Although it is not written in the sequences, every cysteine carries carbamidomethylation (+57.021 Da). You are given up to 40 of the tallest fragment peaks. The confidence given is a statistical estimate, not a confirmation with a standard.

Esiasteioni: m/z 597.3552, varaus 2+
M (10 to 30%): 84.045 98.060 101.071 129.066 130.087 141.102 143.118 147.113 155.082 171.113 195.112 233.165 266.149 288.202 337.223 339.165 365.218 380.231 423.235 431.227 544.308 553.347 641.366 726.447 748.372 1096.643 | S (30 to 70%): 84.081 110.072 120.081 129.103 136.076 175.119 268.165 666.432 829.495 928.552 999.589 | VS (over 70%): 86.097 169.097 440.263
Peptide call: PPAVYLLPPAR (firm)
PTMs: none; Formula: C58H92N14O13; Calculated mass: 1192.6968 Da; Mass error: -0.8 ppm; Matched intensity: 66%; Cleavages seen: 8 of 10; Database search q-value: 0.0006; Specificity: one end was not made by the enzyme
Ions assigned: 86.097 [L/I immonium] | 136.076 [Y immonium] | 141.102 [int. PA-CO] | 143.118 [int. AV-CO] | 169.097 [int. PA] | 171.113 [int. AV] | 175.119 [y1] | 195.112 [b2] | 266.149 [b3] | 268.165 [int. PAV] | 337.223 [a4] | 365.218 [b4] | 423.235 [y4-NH3] | 431.227 [int. PAVY] | 440.263 [y4] | 553.347 [y5] | 641.366 [b6] | 666.432 [y6] | 829.495 [y7] | 928.552 [y8] | 999.589 [y9] | 1096.643 [y10]

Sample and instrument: Sample species: Arabidopsis thaliana. Experimental condition: treatment: bait: anti-FLAG immunoprecipitation; extract: anti-FLAG immunoprecipitate. Proteins were cut into peptides with trypsin. The fragmentation method was HCD, and the measurements were made on Q Exactive.